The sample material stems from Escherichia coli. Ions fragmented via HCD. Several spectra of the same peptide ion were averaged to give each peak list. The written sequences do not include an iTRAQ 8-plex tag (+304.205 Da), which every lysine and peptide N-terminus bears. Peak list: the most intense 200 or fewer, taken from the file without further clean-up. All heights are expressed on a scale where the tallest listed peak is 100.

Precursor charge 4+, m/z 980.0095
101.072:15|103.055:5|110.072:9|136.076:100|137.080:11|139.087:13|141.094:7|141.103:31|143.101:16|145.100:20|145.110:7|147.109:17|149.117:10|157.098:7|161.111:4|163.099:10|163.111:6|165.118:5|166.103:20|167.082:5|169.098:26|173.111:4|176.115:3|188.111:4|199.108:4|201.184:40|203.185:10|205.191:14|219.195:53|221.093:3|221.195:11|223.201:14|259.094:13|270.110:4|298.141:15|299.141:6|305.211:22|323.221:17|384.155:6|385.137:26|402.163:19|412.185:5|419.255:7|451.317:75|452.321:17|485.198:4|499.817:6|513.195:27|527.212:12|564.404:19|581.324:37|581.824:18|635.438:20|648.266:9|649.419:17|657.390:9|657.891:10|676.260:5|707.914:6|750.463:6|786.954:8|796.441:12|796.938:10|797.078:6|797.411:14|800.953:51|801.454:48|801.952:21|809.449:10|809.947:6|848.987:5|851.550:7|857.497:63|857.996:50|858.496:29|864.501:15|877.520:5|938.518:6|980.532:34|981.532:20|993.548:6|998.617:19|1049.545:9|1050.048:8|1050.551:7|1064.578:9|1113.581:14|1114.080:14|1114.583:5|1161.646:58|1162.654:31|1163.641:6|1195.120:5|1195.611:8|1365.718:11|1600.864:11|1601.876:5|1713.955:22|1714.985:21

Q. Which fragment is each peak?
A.
mz,ion
451.317,y1
564.404,y2
635.438,y3
750.463,y4
864.501,y5
993.548,y6
1064.578,y7
1161.646,y8
581.324,y8++
1365.718,y10
419.255,b1
851.550,b2
998.617,b3
499.817,b3++
657.390,b6++
707.914,b7++
1600.864,b9
800.953,b9++
1713.955,b10
857.497,b10++
1049.545,b14++
1113.581,b15++
1195.120,b16++
848.987,b10-NH3++
141.103,int. PA-CO
169.098,int. PA
221.093,int. YG
270.110,int. PN(deam)G
298.141,int. PAE
384.155,int. YYG
385.137,int. PN(deam)GD
412.185,int. PAEN
513.195,int. PN(deam)GDQ
527.212,int. PAEND
676.260,int. PN(deam)GDQY
101.072,Imm-Q
136.076,Imm-Y
305.211,tag ion
137.080,Imm-Y isotope
299.141,int. PAE isotope
452.321,y1 isotope
581.824,y8++ isotope
657.891,b6++ isotope
801.454,b9++ isotope
801.952,b9++ 2nd isotope
857.996,b10++ isotope
858.496,b10++ 2nd isotope
1050.048,b14++ isotope
1050.551,b14++ 2nd isotope
1114.080,b15++ isotope
1114.583,b15++ 2nd isotope
1162.654,y8 isotope
1163.641,y8 2nd isotope
1195.611,b16++ isotope
1601.876,b9 isotope
1714.985,b10 isotope

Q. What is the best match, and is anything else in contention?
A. NKFPAFTGELPN(deam)GDQYYGFPAENDALK
ID confidence: 0.99